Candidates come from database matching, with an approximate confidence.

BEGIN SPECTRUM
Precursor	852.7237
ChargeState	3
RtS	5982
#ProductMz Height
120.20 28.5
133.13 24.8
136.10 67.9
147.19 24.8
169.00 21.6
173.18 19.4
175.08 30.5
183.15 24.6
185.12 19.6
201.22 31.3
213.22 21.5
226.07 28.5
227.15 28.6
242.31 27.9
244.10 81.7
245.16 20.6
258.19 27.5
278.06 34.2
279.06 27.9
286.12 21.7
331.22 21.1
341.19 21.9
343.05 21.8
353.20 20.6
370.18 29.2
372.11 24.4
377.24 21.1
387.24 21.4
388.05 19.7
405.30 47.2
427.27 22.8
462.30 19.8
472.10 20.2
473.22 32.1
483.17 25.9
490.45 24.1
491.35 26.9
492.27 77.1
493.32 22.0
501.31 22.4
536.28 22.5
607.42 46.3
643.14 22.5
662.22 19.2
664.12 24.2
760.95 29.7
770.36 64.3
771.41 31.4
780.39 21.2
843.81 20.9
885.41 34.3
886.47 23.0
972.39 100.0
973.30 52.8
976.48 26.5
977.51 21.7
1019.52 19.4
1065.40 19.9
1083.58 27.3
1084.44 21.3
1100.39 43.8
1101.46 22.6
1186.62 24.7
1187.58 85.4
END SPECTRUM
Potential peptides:
- DQSGIYNYDSSLLQSDYN(deam)GLFR (good, 95%)
Precursor mass error: +1.6 ppm | Explained intensity: 46% | Bonds covered: 9 of 21 | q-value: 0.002 | Precursor neutral mass: 2555.149 Da
Annotation:
mz,ion
175.08,y(1)+
492.27,y(4)+
770.36,y(6)+
885.41,y(7)+
972.39,y(8)+
1100.39,y(9)+
244.10,b(2)+
331.22,b(3)+
501.31,b(5)+
226.07,b(2)-H2O+
370.18,b(4)-H2O+
483.17,b(5)-H2O+
473.22,a(5)+
607.42,y(5)+ or y(10)++
664.12,y(11)++ or b(6)+
120.20,imm F
136.10,imm Y
493.32,y(4)+ isotope
771.41,y(6)+ isotope
886.47,y(7)+ isotope
973.30,y(8)+ isotope
1101.46,y(9)+ isotope

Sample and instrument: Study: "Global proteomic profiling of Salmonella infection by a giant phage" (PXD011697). The sample analysed here came from Salmonella phage SPN3US. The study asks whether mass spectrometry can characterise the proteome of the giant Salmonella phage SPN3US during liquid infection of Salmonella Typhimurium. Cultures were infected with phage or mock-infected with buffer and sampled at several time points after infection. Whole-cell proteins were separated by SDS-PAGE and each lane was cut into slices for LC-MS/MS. Experimental condition: material: cells; medium: M9CA medium with glucose. Enzyme: trypsin. What were the spectra measured on? Orbitrap Fusion Lumos. Fragment m/z values are accurate only to about 0.5.